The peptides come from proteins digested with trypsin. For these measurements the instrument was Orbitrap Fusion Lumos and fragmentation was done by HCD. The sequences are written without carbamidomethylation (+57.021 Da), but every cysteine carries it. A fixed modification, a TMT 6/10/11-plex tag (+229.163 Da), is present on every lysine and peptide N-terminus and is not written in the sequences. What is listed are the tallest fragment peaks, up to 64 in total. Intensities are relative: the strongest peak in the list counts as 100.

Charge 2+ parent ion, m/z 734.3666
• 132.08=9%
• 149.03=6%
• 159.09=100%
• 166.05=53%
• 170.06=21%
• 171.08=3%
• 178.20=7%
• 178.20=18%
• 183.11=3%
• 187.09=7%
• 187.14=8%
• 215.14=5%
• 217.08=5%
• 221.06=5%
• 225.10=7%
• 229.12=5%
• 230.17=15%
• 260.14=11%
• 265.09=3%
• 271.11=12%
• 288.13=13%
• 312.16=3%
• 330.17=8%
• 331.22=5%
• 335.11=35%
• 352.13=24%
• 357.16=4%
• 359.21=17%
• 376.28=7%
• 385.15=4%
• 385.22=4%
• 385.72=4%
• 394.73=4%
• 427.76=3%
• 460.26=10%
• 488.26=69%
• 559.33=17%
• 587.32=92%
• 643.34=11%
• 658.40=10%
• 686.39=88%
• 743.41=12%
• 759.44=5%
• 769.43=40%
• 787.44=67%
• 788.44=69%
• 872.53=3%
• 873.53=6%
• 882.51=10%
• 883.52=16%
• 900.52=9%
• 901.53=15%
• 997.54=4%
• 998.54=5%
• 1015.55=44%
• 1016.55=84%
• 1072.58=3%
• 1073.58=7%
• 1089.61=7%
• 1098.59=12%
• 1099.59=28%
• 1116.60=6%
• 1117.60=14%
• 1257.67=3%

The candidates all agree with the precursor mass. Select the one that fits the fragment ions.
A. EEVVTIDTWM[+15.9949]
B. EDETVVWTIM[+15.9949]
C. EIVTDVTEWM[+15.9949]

Answer: A (EEVVTIDTWM[+15.9949]). b and y ions that find a matching peak: 10 for A, 2 for B and 5 for C.

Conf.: 0.99
What each peak is:
159.09	Imm-W
166.05	y1
187.14	int(TI-CO)
215.14	int(TI)
217.08	int(DT)
229.12	int(EV)
230.17	cleaved tag
288.13	y2-CH4SO
312.16	int(TID-H2O)
330.17	int(TID)
331.22	a1
352.13	y2
359.21	b1
460.26	a2
488.26	b2
559.33	a3
587.32	b3
658.40	a4
686.39	b4
759.44	a5
769.43	b5-H2O
787.44	b5
788.44	b5 M+1
872.53	a6
882.51	b6-H2O
900.52	b6
997.54	b7-H2O
1015.55	b7
1098.59	b8-H2O
1116.60	b8